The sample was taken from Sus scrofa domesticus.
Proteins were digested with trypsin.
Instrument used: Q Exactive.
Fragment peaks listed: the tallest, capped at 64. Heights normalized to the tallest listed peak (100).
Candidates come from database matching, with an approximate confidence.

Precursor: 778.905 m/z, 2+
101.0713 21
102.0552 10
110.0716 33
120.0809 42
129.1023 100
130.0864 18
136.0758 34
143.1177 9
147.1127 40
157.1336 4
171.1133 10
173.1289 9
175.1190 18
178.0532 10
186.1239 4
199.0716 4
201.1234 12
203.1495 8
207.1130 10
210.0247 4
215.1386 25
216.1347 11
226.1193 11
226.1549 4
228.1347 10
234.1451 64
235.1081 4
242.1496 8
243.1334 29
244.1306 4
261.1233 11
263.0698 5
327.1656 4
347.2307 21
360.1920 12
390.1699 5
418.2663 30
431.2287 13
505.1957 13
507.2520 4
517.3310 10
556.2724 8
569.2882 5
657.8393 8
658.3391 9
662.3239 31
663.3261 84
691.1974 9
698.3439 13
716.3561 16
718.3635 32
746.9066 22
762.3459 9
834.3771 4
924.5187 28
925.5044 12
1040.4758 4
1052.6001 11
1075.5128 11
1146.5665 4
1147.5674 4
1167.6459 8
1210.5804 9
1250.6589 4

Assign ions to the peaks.
y1+	147.11
y2+	234.15
y3+	347.23
y4+	418.27
y5+	517.33
y8+	924.52
y10+	1167.65
y11++	657.84
b2+	243.13
b3+	390.17
b4+	505.20
b8+	1040.48
b10+	1210.58
y1-H2O+	129.10
y1-NH3+	130.09
y2-H2O+	216.13
b6-CH4SO+	716.36
b6-H2O+	762.35
a2+	215.14
p-CH4SO++	746.91
int VA-CO	143.12
int VA	171.11
int LS-CO	173.13
int LS	201.12
int DK	244.13
int PY	261.12
int M[Oxidation]D	263.07
int PYV	360.19
int PYVA	431.23
immonium E	102.06
immonium F	120.08
immonium Y	136.08
y11++ 13C	658.34

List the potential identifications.
* LEM[Oxidation]DKFPYVALSK (very strong)

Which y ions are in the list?
y1, y2, y3, y4, y5, y8, y10 and y11.